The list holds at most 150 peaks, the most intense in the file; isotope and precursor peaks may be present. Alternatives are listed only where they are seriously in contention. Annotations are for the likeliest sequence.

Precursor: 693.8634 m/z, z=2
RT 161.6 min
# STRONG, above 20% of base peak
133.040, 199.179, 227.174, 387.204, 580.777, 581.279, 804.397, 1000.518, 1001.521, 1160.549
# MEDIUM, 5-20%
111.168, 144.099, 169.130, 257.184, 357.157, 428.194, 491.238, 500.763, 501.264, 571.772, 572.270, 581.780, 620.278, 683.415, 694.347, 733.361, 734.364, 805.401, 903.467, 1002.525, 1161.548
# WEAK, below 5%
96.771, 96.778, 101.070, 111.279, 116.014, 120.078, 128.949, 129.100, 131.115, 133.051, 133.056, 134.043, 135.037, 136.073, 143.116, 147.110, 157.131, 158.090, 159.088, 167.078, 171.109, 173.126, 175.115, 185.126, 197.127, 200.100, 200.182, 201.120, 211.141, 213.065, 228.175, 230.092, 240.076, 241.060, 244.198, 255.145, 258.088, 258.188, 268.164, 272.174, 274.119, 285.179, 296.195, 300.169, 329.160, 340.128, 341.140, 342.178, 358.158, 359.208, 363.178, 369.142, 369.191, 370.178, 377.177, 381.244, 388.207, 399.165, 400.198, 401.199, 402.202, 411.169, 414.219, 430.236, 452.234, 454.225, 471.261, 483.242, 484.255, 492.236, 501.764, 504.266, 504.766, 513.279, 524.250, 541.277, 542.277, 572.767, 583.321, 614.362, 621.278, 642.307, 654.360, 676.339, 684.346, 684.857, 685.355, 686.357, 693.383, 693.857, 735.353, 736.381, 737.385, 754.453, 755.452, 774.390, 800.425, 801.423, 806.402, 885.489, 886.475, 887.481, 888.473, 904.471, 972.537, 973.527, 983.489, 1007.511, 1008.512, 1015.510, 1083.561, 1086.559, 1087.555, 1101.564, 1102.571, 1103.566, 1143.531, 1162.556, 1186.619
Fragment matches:
1000.518	y9
580.777	y10^2+
1001.521	y9 13C
199.179	a2
804.397	y7
1160.549	y10
387.204	b3
227.174	b2
581.279	y10^2+ 13C
733.361	y6
357.157	internal C[Carbamidomethyl]PV
500.763	y9^2+
620.278	y5
571.772	y10-18^2+
1161.548	y10 13C
903.467	y8
572.270	y10-18^2+ 13C
805.401	y7 13C
501.264	y9^2+ 13C
428.194	internal C[Carbamidomethyl]PVA
491.238	y4
1002.525	y9 13C2
581.780	y10^2+ 13C2
734.364	y6 13C
197.127	internal PV
388.207	b3 13C
175.115	y1
904.471	y8 13C
359.208	a3
268.164	internal PVA
274.119	internal IC[Carbamidomethyl]
258.088	internal C[Carbamidomethyl]P
1162.556	y10 13C2
621.278	y5 13C
200.182	a2 13C
363.178	y3
684.857	parent-18^2+
369.191	b3-18
358.158	internal C[Carbamidomethyl]PV 13C
228.175	b2 13C
1143.531	y10-17
983.489	y9-17
572.767	y10-18^2+ 13C2
806.402	y7 13C2
685.355	parent-18^2+ 13C
693.857	parent^2+
381.244	internal PVAI
654.360	b6
1007.511	b9-17
101.070	imm Q
501.764	y9^2+ 13C2
185.126	internal AI
452.234	y8^2+
583.321	b5
158.090	y1-17
484.255	b4
Best hit: LIC[Carbamidomethyl]PVAIEQGMR
Confidence in the match: 0.99
Other candidates: nothing close
Modified residues: carbamidomethylation on C3 | Calculated mass: 1385.7159 Da | Matched intensity: 71% | Cleavages seen: 9 of 11 | Measured neutral mass: 1385.712 Da | Order not shown by the fragments: G10-M11

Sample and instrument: The digesting enzyme was trypsin. Instrument used: Q Exactive. Fragmentation used: HCD.